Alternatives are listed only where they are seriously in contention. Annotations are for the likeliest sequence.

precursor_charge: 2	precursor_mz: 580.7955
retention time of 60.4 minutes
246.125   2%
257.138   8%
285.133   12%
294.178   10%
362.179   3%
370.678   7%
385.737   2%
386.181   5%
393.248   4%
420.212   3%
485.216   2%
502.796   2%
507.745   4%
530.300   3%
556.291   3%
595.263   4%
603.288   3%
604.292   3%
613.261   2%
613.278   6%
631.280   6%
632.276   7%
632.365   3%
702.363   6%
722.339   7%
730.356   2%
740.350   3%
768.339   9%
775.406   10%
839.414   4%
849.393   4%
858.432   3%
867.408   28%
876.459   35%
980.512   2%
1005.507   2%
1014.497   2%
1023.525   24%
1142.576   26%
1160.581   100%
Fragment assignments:
ion	m/z
a2+	257.138
b2+	285.133
y2+	294.178
b3+	386.181
y3+	393.248
b9++	507.745
y4+	530.300
a6+	603.288
b6-H2O+	613.278
b6+	631.280
a7+	740.350
b7+	768.339
y7+	775.406
a8+	839.414
b8-H2O+	849.393
b8+	867.408
y8+	876.459
y9-H2O+	1005.507
y9+	1023.525
prec+	1160.581
Peptide matches:
  HFTGSTHVFK (confidence 99%)
Mods: none
Molecular formula: C54H77N15O14
Precursor error: -0.9 ppm
Share of listed intensity explained: 75%
Bond coverage: 7 of 9
Neutral mass: 1159.576 Da
Peptide ends: one end was not made by the enzyme
Order not fixed by the main ion series: G4-T6

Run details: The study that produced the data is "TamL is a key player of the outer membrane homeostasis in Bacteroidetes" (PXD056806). The sample under study is from Flavobacterium johnsoniae. Recorded for this sample: medium: CYE medium. Proteolytic enzyme: trypsin. The instrument used was timsTOF Pro.